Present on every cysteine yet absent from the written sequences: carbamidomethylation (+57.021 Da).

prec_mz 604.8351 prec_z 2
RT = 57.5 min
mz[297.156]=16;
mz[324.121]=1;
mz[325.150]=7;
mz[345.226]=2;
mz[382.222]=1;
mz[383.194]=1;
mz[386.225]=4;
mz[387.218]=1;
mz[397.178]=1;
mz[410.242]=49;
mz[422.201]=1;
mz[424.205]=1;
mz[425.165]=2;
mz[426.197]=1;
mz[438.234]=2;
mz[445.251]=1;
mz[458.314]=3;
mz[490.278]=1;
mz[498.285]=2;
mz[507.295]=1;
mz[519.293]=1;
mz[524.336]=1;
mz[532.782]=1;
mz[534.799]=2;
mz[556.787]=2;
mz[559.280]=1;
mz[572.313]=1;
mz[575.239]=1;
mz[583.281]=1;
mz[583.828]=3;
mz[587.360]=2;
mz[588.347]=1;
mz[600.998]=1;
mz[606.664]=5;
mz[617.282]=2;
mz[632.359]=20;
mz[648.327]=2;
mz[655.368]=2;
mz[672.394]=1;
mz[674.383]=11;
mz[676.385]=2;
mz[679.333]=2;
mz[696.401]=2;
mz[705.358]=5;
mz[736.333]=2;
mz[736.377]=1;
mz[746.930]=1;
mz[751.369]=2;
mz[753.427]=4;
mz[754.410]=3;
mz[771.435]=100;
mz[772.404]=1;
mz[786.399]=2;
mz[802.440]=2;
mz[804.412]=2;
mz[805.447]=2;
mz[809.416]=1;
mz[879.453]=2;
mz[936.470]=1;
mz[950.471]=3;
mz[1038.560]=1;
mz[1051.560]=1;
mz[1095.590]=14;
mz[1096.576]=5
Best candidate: IGD[Dehydrated]GLPSELGIR, probability 0.85; or another sequence or form, probability 0.15
PTMs: dehydration on D3; Calculated mass: 1207.6561 Da; Precursor error: -0.4 ppm; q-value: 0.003; Neutral mass: 1207.656 Da
Annotated peaks: 345.226 y3, 458.314 y4, 587.360 y5, 674.383 y6, 771.435 y7, 386.225 y7(2+), 1038.560 y10, 1095.590 y11, 325.150 b4, 438.234 b5, 751.369 b8, 753.427 y7-H2O, 754.410 y7-NH3, 297.156 a4, 410.242 a5

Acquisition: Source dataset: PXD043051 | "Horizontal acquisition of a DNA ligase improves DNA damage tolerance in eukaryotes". The sample material stems from Adineta vaga. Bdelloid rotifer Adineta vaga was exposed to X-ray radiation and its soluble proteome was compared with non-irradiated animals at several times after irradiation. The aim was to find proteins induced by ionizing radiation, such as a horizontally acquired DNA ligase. The sample: material: whole animal soluble protein extract. enzyme=trypsin. Spectra were acquired on timsTOF Pro.